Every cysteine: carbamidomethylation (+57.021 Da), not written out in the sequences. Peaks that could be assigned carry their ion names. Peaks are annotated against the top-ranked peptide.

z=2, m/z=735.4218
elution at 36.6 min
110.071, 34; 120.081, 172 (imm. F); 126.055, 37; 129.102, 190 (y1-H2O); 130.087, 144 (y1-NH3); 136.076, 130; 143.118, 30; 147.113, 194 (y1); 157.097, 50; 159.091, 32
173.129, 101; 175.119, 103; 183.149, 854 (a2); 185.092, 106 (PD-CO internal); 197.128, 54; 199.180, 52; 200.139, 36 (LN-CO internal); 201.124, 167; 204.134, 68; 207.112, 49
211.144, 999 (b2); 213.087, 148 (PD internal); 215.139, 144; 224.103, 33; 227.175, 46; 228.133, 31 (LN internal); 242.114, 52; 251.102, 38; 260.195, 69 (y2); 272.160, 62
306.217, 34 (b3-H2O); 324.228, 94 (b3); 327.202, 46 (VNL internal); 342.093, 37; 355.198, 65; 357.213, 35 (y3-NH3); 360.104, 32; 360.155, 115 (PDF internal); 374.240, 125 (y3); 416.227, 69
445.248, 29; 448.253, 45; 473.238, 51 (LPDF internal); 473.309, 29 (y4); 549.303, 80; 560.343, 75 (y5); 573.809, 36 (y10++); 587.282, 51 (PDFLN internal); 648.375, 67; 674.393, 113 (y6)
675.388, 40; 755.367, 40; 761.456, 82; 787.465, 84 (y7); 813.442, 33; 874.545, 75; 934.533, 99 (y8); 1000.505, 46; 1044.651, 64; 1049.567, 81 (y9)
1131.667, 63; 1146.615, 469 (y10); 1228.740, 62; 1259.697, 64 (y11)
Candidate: LPLPDFLNSVNLK
Probability correct: 99%
Modified residues: none
Theoretical neutral mass: 1468.8290 Da
Error: +0.1 ppm
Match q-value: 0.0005
Stretches of unproven order: L1-P2

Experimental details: The proteins had been digested by trypsin. Measured on Q Exactive.